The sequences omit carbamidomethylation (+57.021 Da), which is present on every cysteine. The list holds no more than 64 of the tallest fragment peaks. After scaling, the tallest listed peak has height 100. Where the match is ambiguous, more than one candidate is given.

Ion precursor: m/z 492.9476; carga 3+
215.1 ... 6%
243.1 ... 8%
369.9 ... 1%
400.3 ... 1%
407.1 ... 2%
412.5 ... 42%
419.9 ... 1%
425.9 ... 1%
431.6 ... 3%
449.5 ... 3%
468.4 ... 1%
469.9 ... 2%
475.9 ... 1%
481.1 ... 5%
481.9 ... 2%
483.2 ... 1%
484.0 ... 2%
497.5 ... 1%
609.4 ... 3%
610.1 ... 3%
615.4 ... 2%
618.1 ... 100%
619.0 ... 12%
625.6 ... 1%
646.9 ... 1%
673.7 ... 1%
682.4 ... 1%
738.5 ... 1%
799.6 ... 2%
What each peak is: a2 (215.1), b2 (243.1), y10+++ (412.5), y10++ (618.1)
Top hit: IEPKQQQQPPKR [confident, 99%]
Modifications: none; Precursor error: +0.1 ppm; Backbone bonds with an ion: 1 of 11; Taxon: Bacillus subtilis; Precursor neutral mass: 1475.821 Da; Residues the ladder does not order: I1-E2, P3-R12

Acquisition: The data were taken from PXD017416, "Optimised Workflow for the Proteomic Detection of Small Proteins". Taxon: Bacillus subtilis subsp. subtilis str. 168. Protease: trypsin. MS2 fragmentation method: CID. Low-resolution MS/MS; allow 0.5 m/z on fragment masses.